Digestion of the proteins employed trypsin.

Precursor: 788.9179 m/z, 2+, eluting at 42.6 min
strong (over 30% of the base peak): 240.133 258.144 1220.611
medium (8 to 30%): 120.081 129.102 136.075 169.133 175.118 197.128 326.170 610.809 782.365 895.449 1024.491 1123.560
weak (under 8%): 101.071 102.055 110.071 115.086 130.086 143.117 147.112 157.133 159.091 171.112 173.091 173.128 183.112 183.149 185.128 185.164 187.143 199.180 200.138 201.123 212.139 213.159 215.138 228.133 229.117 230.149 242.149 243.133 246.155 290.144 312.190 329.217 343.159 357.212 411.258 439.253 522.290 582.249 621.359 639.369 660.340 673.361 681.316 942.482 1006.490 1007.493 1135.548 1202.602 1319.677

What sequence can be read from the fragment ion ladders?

Charge 2+ and m/z 788.9179 put the neutral mass of the precursor at 1575.821 Da.

Reading the y ions from the C-terminus, with water plus a proton (19.018) as the start:
y1 175.118: +156.100 = R
y2 290.144: +115.026 = D
y4 582.249: +292.105 = a gap, perhaps E + Y
y5 681.316: +99.067 = V
y6 782.365: +101.049 = T
y7 895.449: +113.084 = L/I
y8 1024.491: +129.042 = E
y9 1123.560: +99.069 = V
y10 1220.611: +97.051 = P
y11 1319.677: +99.066 = V
The whole peptide (MH+) lies 257.15 above the last y ion, matching a gap, perhaps E + K, or R + T

Start at 1.007 (a proton) and follow the b series from the N-terminus:
b? 258.144: +257.137 = a gap, perhaps E + K, or R + T
b? 357.212: +99.068 = V

Partial sequence: [257.137]VPVELTV[292.105]DR. Leu and Ile weigh the same, so both are written L.

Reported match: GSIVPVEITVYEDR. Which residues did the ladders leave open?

- GSI: calculated 257.138, observed 257.137
- YE: calculated 292.106, observed 292.105
Whole peptide: calculated 1575.814 Da, measured 1575.821.

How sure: very high
Annotation:
1220.61	y10
240.13	b3-H2O
258.14	b3
175.12	y1
1024.49	y8
169.13	VP-CO internal
782.37	y6
197.13	VP internal
895.45	y7
326.17	PVE internal
136.08	imm(Y)
1123.56	y9
610.81	y10++
357.21	b4
201.12	SI internal
185.16	IV-CO internal
329.22	a4
582.25	y4
173.13	SI-CO internal
290.14	y2
681.32	y5
230.15	a3
187.14	IT-CO internal
215.14	IT internal
229.12	VE internal
213.16	IV internal
183.11	SI-H2O internal
439.25	PVEI internal
1319.68	y11
1202.60	y10-H2O
660.34	y11++
102.06	imm(E)
243.13	EI internal
639.37	PVEITV internal